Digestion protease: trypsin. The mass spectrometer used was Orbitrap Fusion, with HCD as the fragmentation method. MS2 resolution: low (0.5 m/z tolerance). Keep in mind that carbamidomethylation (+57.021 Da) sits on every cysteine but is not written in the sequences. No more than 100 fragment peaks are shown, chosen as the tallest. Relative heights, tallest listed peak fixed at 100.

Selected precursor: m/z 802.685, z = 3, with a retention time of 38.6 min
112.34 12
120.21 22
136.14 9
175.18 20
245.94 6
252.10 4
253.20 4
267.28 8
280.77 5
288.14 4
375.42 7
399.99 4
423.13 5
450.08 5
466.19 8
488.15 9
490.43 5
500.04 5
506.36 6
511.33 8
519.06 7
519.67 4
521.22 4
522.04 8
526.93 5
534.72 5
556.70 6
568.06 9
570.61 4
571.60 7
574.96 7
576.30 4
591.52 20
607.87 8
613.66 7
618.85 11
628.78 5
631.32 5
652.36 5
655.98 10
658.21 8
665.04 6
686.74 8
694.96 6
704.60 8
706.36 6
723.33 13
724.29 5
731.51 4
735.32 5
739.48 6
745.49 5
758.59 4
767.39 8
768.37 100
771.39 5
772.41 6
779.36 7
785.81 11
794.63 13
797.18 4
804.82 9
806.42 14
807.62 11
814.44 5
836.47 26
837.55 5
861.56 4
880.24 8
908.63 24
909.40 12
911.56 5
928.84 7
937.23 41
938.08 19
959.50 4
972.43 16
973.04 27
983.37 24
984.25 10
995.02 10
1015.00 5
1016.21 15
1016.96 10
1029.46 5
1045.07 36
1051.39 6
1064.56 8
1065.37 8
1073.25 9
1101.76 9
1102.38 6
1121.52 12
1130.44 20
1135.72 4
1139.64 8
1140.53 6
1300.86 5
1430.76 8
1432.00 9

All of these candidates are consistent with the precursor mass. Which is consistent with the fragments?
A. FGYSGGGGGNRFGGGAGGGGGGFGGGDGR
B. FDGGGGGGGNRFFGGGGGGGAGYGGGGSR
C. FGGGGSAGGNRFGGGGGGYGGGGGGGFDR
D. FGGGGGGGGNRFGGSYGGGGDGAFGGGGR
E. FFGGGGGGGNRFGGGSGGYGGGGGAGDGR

FGGGGSAGGNRFGGGGGGYGGGGGGGFDR, listed as C. b and y ions with a match: 12 for A, 8 for B, 22 for C, 12 for D and 10 for E.

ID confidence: confident, 99%
What each peak is:
- immonium F, 120.21
- immonium Y, 136.14
- y_1, 175.18
- b_15^2, 618.85
- b_18^2, 704.60
- y_9, 779.36
- b_19^2, 785.81
- y_10, 836.47
- y_10 13C, 837.55
- y_20^2, 880.24
- y_21^2, 908.63
- y_22^2, 937.23
- y_23^2, 972.43
- y_24^2, 1016.21
- y_26^2, 1073.25
- y_27^2, 1101.76
- y_28^2, 1130.44